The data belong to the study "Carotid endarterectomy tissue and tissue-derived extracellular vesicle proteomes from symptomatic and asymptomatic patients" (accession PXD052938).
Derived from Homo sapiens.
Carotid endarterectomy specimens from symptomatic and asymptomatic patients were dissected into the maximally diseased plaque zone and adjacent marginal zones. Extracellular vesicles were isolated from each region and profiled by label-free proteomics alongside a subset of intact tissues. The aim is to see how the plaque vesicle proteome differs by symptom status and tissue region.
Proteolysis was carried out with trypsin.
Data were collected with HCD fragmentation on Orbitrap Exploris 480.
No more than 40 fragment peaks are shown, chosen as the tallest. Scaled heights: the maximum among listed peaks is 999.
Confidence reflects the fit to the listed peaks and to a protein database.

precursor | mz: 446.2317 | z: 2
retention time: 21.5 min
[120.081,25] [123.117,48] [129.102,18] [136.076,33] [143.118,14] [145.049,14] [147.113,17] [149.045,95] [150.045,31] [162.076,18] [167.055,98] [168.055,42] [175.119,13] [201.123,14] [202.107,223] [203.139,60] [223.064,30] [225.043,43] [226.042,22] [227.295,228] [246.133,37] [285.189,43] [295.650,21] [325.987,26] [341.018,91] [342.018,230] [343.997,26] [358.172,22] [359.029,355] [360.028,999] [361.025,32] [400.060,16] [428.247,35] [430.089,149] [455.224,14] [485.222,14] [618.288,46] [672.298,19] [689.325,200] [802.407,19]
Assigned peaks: 203.139 (y2+ +LA), 358.172 (b3+ +KND), 455.224 (b4+ +P), 618.288 (b5+ +Y), 689.325 (b6+ +A), 802.407 (b7+ +L), 672.298 (b6-NH3+), 136.076 (immonium Y)
Candidate: KNDPYALA (prob. 85%)
Mods: none; Molecular formula: C40H62N10O13; Calculated mass: 890.4498 Da; Bonds covered: 5 of 7; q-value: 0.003